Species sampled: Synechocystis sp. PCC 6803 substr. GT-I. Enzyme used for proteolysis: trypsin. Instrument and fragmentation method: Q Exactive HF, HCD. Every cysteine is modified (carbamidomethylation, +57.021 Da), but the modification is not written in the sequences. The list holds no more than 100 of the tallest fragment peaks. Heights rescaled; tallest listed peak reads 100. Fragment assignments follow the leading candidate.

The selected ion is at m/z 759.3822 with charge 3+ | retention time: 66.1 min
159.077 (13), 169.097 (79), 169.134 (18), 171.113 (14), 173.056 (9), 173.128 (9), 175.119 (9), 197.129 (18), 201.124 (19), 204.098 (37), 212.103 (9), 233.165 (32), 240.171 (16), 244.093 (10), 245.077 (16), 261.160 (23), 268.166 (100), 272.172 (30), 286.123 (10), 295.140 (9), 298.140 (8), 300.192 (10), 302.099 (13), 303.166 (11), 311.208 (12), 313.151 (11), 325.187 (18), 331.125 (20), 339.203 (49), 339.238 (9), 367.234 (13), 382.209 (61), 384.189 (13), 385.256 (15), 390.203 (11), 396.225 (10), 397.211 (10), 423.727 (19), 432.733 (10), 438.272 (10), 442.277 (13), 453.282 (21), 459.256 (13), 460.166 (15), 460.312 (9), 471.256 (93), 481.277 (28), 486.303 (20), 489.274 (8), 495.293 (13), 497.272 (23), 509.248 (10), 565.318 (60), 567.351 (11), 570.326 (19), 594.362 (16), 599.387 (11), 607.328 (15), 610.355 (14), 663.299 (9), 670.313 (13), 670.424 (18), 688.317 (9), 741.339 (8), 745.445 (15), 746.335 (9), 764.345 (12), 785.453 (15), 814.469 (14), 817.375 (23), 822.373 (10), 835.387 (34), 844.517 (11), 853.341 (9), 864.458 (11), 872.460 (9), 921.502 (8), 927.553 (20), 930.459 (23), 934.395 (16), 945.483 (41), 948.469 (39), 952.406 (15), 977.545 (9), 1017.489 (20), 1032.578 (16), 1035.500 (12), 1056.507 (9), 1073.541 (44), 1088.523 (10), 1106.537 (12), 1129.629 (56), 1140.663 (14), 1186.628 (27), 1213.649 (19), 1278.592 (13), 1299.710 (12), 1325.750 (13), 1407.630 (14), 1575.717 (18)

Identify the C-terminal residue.
The residue is glycine (G).

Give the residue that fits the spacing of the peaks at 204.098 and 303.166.
The interval measures 99.068 and matches valine (V), residue mass 99.068.

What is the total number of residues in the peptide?
Length: 24 residues.

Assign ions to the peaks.
mz,ion
204.098,y3 +AGG
303.166,y4 +V
471.256,y6 +PA
570.326,y7 +V
261.160,b2 +FL
390.203,b3 +E
663.299,b6 +GTD
764.345,b7 +T
835.387,b8 +A
948.469,b9 +L
1035.500,b10 +S
1106.537,b11 +A
1278.592,b13 +GD
1407.630,b14 +E
746.335,b7-H2O
817.375,b8-H2O
930.459,b9-H2O
1017.489,b10-H2O
1088.523,b11-H2O
1575.717,b16-H2O
233.165,a2
244.093,internal AGD
268.166,internal VPA
300.192,internal VSI
302.099,internal GDE
331.125,internal SAGD
339.203,internal PAVA
367.234,internal VPAV
396.225,internal PAVAG

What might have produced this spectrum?
FLEGTDTALSAGDEVSIVPAVAGG
Est. probability: 99%

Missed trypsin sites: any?
No.

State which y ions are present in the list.
y3, y4, y6 and y7.

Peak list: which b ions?
b2, b3, b6, b7, b8, b9, b10, b11, b13 and b14.